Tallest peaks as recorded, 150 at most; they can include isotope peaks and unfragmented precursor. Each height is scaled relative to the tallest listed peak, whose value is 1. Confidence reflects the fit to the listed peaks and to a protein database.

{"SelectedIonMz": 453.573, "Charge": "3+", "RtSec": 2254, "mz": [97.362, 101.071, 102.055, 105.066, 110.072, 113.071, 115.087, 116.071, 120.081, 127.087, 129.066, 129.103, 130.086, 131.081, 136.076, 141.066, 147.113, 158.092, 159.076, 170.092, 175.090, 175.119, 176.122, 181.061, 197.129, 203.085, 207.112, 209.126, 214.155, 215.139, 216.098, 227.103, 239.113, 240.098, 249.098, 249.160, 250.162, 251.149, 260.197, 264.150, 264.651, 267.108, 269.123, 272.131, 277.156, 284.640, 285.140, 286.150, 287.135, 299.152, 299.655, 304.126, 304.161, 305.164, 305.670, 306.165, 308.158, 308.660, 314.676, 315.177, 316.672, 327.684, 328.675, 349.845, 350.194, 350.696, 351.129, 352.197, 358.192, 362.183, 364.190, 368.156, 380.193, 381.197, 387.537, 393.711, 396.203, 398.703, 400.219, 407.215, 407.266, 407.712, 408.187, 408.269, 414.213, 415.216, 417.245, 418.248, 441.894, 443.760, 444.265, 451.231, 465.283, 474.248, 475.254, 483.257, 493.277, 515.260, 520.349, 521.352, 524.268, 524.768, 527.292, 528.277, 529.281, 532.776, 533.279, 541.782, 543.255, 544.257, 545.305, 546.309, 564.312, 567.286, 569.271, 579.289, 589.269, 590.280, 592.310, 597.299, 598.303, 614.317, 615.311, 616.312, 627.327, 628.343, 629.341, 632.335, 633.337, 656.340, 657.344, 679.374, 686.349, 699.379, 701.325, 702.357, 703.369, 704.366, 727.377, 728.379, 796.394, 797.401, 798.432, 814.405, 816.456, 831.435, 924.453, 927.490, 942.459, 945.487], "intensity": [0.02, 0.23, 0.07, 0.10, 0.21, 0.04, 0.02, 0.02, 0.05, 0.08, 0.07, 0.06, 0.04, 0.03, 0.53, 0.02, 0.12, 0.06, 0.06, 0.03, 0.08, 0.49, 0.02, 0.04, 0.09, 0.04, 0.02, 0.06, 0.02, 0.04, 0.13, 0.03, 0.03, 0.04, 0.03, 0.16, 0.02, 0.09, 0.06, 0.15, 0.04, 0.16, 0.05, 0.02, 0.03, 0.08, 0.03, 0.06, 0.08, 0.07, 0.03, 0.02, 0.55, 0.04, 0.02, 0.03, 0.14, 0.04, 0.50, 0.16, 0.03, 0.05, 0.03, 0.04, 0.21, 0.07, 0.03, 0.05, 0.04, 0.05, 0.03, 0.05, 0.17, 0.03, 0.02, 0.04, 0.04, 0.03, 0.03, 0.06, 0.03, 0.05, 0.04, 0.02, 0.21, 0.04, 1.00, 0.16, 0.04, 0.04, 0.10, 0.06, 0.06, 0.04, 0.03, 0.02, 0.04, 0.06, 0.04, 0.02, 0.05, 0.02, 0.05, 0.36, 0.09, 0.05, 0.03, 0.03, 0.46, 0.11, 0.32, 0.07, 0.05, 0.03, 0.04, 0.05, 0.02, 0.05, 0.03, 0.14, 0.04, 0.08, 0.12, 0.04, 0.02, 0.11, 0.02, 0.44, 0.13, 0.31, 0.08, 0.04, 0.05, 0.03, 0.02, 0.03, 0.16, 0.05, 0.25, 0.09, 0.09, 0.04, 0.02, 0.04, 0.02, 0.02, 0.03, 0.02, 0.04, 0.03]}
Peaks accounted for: 175.119 y1 +R | 304.161 y2 +E | 417.245 y3 +I | 209.126 y3²⁺ | 545.305 y4 +Q | 632.335 y5 +S | 316.672 y5²⁺ | 703.369 y6 +A | 816.456 y7 +I | 541.782 y9²⁺ +HE | 277.156 b2 +YL | 414.213 b3 +H | 543.255 b4 +E | 272.131 b4²⁺ | 656.340 b5 +I | 328.675 b5²⁺ | 727.377 b6 +A | 364.190 b6²⁺ | 814.405 b7 +S | 942.459 b8 +Q | 528.277 b9²⁺ +I | 158.092 y1-NH3 | 286.150 y2-H2O | 287.135 y2-NH3 | 400.219 y3-NH3 | 527.292 y4-H2O | 264.150 y4-H2O²⁺ | 615.311 y5-NH3 | 308.158 y5-NH3²⁺ | 686.349 y6-NH3 | 927.490 y8-H2O | 532.776 y9-H2O²⁺ | 396.203 b3-H2O | 796.394 b7-H2O | 398.703 b7-H2O²⁺ | 924.453 b8-H2O | 249.160 a2 | 515.260 a4 | 628.343 a5 | 699.379 a6 | 131.081 AS-CO internal | 141.066 AS-H2O internal | 159.076 AS internal | 216.098 SQ internal | 239.113 HE-CO internal | 249.098 HE-H2O internal | 251.149 LH internal | 267.108 HE internal | 362.183 LHE-H2O internal | 380.193 LHE internal | 451.231 HEIA internal | 493.277 LHEI internal | 101.071 imm Q | 102.055 imm E | 110.072 imm H | 136.076 imm Y | 176.122 y1 13C | 250.162 a2 13C | 264.651 y4-H2O²⁺ 13C | 305.164 y2 13C | 308.660 y5-NH3²⁺ 13C | 381.197 LHE internal 13C | 415.216 b3 13C | 418.248 y3 13C | 533.279 y9-H2O²⁺ 13C | 544.257 b4 13C | 546.309 y4 13C | 616.312 y5-NH3 13C | 629.341 a5 13C | 633.337 y5 13C | 657.344 b5 13C | 704.366 y6 13C | 728.379 b6 13C | 797.401 b7-H2O 13C
Candidates, best first:
* YLHEIASQIER (almost certain, 99%)
Chemical formula: C60H95N17O19
Matched intensity: 69%
Cleavages seen: 9 of 10
Neutral mass: 1357.697 Da
Order not fixed by the main ion series: Y1-L2

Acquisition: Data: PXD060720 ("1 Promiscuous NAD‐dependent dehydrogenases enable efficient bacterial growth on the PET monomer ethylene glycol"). In terms of species, the sample is from Paracoccus denitrificans SD1. Experimental condition: material: cells. The protease used was trypsin. Instrument used: Orbitrap Exploris 480. Fragmentation used: HCD.